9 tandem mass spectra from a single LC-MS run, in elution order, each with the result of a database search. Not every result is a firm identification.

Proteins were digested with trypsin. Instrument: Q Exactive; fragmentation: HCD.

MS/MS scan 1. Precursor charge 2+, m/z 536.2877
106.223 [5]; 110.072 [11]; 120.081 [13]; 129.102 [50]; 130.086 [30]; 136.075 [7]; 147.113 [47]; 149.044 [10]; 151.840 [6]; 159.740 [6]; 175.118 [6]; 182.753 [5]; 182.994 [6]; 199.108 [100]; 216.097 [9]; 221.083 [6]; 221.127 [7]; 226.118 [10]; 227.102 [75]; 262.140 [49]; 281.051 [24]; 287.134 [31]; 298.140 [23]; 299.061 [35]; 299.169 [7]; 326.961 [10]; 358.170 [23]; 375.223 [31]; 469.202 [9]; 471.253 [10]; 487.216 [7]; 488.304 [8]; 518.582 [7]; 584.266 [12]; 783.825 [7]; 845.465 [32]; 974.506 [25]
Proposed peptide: PEATNALIDK, probability 99%
Elemental formula: C46H78N12O17
Annotated peaks: 129.102 (y1-H2O); 130.086 (y1-NH3); 147.113 (y1); 199.108 (a2); 216.097 (TN internal); 227.102 (b2); 262.140 (y2); 287.134 (ATN internal); 298.140 (b3); 299.169 (NAL internal); 358.170 (ATNA internal); 375.223 (y3); 488.304 (y4); 584.266 (b6); 845.465 (y8); 974.506 (y9)

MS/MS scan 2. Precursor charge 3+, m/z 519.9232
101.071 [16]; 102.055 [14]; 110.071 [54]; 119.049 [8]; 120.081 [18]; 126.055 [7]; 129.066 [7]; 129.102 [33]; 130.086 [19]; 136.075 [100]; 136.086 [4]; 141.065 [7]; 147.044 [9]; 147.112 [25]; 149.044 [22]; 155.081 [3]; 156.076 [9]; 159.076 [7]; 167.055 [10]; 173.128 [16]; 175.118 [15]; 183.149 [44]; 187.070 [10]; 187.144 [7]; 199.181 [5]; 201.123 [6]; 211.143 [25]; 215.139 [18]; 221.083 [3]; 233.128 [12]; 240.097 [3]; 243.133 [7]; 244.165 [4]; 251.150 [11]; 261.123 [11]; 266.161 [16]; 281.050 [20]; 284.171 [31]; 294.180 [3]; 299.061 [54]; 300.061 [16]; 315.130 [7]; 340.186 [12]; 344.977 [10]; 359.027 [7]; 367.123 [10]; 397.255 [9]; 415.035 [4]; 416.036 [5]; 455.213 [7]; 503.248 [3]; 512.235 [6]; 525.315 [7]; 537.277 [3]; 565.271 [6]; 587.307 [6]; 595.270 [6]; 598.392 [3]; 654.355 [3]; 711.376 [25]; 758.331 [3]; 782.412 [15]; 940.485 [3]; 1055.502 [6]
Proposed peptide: YPLEDGTAGEQLHK, probability 99%
Elemental formula: C68H104N18O24
Annotated peaks: 101.071 (Q immonium); 102.055 (E immonium); 110.071 (H immonium); 129.102 (y1-H2O); 130.086 (y1-NH3); 136.075 (Y immonium); 147.112 (y1); 233.128 (a2); 261.123 (b2); 266.161 (y2-H2O); 284.171 (y2); 315.130 (GEQ internal); 340.186 (PLE internal); 397.255 (y3); 455.213 (PLED internal); 503.248 (b4); 512.235 (PLEDG internal); 525.315 (y4); 654.355 (y5); 711.376 (y6); 758.331 (b7-H2O); 782.412 (y7); 940.485 (y9); 1055.502 (y10)

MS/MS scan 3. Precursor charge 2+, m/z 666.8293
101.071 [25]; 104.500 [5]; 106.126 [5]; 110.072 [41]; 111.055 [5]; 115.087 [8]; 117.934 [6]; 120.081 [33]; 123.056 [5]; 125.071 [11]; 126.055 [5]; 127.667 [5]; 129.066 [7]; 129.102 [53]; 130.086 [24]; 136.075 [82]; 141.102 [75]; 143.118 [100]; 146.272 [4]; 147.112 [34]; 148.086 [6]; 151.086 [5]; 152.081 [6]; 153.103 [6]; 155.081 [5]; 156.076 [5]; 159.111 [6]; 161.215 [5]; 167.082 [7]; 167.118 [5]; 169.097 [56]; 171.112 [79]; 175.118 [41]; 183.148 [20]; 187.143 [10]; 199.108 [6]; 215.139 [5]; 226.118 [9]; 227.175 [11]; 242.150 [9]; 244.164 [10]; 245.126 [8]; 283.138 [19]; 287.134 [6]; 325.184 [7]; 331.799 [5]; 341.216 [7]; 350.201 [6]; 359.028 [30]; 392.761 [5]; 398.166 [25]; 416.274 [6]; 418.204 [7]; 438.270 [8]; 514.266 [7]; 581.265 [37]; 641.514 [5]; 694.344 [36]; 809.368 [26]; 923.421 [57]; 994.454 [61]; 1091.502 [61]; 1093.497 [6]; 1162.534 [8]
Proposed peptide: AVAPANDIYNER, probability 99%
Elemental formula: C57H89N17O20
Annotated peaks: 136.075 (Y immonium); 141.102 (AP-CO internal); 143.118 (a2); 153.103 (b2-H2O); 169.097 (AP internal); 171.112 (b2); 175.118 (y1); 242.150 (b3); 283.138 (PAN internal); 287.134 (y2-NH3); 398.166 (PAND internal); 418.204 (y3); 581.265 (y4); 694.344 (y5); 809.368 (y6); 923.421 (y7); 994.454 (y8); 1091.502 (y9); 1162.534 (y10)

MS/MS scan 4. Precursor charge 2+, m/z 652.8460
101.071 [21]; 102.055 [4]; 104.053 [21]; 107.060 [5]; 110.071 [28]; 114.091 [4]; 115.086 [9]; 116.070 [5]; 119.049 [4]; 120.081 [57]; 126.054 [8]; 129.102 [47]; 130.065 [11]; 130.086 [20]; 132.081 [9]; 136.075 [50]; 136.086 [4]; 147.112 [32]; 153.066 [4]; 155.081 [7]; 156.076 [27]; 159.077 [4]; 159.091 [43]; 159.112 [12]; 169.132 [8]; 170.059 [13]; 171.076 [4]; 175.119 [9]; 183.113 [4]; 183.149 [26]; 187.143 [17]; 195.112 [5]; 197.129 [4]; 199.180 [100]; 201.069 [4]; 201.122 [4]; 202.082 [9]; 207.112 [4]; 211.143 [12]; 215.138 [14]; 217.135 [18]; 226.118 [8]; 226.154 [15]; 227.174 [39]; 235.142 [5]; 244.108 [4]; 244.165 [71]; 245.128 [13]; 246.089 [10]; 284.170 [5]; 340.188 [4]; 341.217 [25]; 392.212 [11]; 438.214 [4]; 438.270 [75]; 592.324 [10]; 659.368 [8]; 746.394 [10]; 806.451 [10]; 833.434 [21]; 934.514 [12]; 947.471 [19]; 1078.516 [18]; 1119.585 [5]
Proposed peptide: LIMNSSGSTGLPK, probability 99%
Elemental formula: C55H97N15O19S
Annotated peaks: 104.053 (M immonium); 129.102 (y1-H2O); 130.086 (y1-NH3); 147.112 (y1); 199.180 (a2); 226.154 (y2-H2O); 227.174 (b2); 244.165 (y2); 659.368 (y7); 746.394 (y8); 833.434 (y9); 947.471 (y10); 1078.516 (y11)

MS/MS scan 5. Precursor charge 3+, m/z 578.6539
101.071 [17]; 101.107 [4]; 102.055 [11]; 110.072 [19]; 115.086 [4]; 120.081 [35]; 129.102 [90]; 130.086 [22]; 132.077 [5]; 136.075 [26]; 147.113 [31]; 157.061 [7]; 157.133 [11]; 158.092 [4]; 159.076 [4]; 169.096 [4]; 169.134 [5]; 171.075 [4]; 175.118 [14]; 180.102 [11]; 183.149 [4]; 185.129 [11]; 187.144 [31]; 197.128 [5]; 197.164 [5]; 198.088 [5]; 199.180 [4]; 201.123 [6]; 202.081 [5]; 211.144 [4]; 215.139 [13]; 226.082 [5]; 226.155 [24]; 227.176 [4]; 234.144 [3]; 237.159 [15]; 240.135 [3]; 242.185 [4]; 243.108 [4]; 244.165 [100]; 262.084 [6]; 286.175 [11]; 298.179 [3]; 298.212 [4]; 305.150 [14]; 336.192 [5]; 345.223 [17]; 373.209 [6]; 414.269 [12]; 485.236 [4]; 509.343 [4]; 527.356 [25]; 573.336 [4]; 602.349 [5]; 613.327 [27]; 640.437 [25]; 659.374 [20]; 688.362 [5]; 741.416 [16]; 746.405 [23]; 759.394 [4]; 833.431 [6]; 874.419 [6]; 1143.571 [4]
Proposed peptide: KTIALIM(ox)NSSGSTGLPK, probability 99%
Elemental formula: C74H132N20O25S
Annotated peaks: 101.107 (a1); 129.102 (y1-H2O); 130.086 (y1-NH3); 147.113 (y1); 226.155 (y2-H2O); 244.165 (y2); 286.175 (TIA internal); 298.212 (IAL internal); 414.269 (b4); 509.343 (b5-H2O); 527.356 (b5); 602.349 (y6); 640.437 (b6); 659.374 (y7); 746.405 (y8); 833.431 (y9)

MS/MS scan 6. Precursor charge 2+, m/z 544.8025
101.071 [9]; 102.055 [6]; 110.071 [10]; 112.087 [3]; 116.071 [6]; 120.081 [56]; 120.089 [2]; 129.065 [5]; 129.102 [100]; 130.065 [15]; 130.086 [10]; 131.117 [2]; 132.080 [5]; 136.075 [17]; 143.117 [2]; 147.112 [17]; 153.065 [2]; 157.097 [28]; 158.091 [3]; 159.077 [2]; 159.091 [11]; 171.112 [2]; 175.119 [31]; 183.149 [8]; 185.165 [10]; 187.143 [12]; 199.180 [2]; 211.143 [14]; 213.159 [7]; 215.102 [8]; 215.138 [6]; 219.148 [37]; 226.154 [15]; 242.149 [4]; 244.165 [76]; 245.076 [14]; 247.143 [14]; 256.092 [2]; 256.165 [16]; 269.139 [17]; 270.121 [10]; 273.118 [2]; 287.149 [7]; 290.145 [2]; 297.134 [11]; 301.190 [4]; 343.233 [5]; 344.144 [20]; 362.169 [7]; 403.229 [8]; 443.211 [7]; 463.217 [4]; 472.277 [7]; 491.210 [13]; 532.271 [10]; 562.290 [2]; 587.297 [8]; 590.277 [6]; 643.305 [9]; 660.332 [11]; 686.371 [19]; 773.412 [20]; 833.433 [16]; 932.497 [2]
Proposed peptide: GVVFVDEVPK, probability 99%
Elemental formula: C51H81N11O15
Annotated peaks: 102.055 (E immonium); 120.081 (F immonium); 129.102 (a2); 130.086 (y1-NH3); 147.112 (y1); 157.097 (b2); 215.102 (VD internal); 219.148 (VF-CO internal); 226.154 (y2-H2O); 244.165 (y2); 245.076 (DE internal); 247.143 (VF internal); 256.165 (b3); 343.233 (y3); 344.144 (VDE internal); 362.169 (FVD internal); 403.229 (b4); 443.211 (VDEV internal); 472.277 (y4); 491.210 (FVDE internal); 587.297 (y5); 686.371 (y6); 833.433 (y7); 932.497 (y8)

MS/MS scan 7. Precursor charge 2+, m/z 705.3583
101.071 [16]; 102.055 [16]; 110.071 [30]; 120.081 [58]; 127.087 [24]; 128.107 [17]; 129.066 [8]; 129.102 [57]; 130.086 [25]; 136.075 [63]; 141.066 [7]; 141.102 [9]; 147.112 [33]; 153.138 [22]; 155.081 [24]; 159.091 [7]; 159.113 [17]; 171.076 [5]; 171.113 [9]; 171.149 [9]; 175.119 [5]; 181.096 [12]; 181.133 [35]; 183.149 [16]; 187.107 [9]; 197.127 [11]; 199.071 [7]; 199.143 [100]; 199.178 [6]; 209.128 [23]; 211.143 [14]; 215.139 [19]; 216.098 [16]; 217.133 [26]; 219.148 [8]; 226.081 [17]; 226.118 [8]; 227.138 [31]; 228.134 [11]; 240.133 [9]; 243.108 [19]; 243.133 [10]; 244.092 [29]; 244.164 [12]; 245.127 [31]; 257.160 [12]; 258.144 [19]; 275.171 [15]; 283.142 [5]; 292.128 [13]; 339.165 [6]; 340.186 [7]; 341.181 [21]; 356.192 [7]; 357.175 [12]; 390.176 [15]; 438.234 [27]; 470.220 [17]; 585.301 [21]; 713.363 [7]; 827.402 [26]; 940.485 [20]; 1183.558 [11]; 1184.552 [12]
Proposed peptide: (ac)-ALNEINQFYQK, probability 90%
Elemental formula: C64H96N16O20
Annotated peaks: 101.071 (Q immonium); 102.055 (E immonium); 120.081 (F immonium); 129.102 (y1-H2O); 130.086 (y1-NH3); 136.075 (Y immonium); 147.112 (y1); 199.143 (a2); 209.128 (b2-H2O); 215.139 (EI-CO internal); 216.098 (NE-CO internal); 226.081 (NE-H2O internal); 227.138 (b2); 228.134 (LN internal); 243.108 (NQ internal); 243.133 (EI internal); 244.092 (NE internal); 257.160 (y2-H2O); 258.144 (y2-NH3); 275.171 (y2); 292.128 (YQ internal); 339.165 (LNE-H2O internal); 341.181 (b3); 356.192 (INQ internal); 357.175 (LNE internal); 390.176 (NQF internal); 438.234 (y3); 470.220 (b4); 585.301 (y4); 713.363 (y5); 827.402 (y6); 940.485 (y7)

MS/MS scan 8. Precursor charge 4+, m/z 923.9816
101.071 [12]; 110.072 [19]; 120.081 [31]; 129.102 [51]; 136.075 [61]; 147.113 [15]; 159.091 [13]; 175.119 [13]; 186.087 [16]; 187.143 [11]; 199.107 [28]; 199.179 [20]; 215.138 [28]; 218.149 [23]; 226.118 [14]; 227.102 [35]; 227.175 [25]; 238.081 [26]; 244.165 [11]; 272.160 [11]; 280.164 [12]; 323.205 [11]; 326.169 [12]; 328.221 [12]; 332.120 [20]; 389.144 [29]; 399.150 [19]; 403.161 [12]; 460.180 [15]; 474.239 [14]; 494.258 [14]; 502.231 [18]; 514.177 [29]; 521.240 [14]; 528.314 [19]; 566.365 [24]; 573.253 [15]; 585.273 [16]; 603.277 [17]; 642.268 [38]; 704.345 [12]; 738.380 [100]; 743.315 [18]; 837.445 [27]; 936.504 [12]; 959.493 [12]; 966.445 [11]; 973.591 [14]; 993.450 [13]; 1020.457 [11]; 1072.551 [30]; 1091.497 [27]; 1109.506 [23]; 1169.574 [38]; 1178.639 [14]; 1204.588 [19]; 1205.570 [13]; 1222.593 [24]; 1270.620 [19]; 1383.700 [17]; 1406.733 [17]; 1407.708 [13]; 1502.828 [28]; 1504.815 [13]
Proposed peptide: QGYGLTETTSAILITPEGDDKPGAVGK(cam)VVPFFEAK, probability 40%
Annotated peaks: 101.071 (a1); 120.081 (F immonium); 129.102 (y1-H2O); 136.075 (Y immonium); 147.113 (y1); 186.087 (b2); 187.143 (LT-CO internal); 199.107 (TP internal); 199.179 (IL-CO internal); 215.138 (LT internal); 218.149 (y2); 226.118 (PGA internal); 227.102 (PE internal); 227.175 (IL internal); 272.160 (GLT internal); 328.221 (LIT internal); 332.120 (b3-NH3); 389.144 (b4-NH3); 399.150 (PEGD internal); 494.258 (y4); 502.231 (b5-NH3); 514.177 (PEGDD internal); 521.240 (PFFE internal); 603.277 (b6-NH3); 642.268 (PEGDDK internal); 738.380 (y6); 837.445 (y7); 936.504 (y8); 959.493 (y18^2); 1020.457 (b10-H2O); 1072.551 (y20^2); 1091.497 (b11-H2O); 1109.506 (b11); 1178.639 (y10); 1204.588 (b12-H2O); 1205.570 (b12-NH3); 1222.593 (b12); 1502.828 (y14)

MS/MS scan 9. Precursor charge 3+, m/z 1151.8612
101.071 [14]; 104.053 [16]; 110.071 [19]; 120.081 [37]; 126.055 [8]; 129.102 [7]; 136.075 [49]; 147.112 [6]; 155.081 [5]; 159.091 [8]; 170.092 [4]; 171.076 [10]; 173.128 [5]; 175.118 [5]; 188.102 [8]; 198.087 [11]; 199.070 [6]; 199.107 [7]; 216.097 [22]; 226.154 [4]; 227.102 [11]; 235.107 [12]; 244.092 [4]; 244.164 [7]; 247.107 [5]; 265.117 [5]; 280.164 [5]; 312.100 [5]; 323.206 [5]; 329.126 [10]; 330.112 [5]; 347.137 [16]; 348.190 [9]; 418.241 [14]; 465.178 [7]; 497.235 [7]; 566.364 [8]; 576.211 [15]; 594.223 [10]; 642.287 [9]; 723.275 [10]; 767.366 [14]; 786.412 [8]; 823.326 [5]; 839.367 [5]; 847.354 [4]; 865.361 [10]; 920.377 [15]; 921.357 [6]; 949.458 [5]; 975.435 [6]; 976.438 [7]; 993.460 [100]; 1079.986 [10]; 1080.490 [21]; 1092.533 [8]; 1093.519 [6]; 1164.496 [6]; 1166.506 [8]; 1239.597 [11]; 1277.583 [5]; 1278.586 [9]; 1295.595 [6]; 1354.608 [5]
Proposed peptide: QSMYTFVTSHLPPGFNEYDFVPESFDRDK, probability 90%
Elemental formula: C158H221N37O49S
Annotated peaks: 101.071 (a1); 104.053 (M immonium); 110.071 (H immonium); 120.081 (F immonium); 129.102 (y1-H2O); 136.075 (Y immonium); 147.112 (y1); 155.081 (PG internal); 188.102 (a2); 198.087 (b2-H2O); 199.070 (b2-NH3); 199.107 (PE-CO internal); 216.097 (b2); 227.102 (PE internal); 235.107 (SF internal); 244.092 (NE internal); 247.107 (YT-H2O internal); 265.117 (YT internal); 329.126 (b3-H2O); 330.112 (b3-NH3); 347.137 (b3); 348.190 (TFV internal); 418.241 (y3); 497.235 (y8^2); 594.223 (b5-NH3); 642.287 (PPGFNE internal); 767.366 (y6); 839.367 (b7-H2O); 976.438 (y8-NH3); 993.460 (y8); 1079.986 (y18^2); 1080.490 (y18^2 isotope); 1092.533 (y9); 1239.597 (y10); 1277.583 (b11-H2O); 1278.586 (b11-NH3); 1295.595 (b11)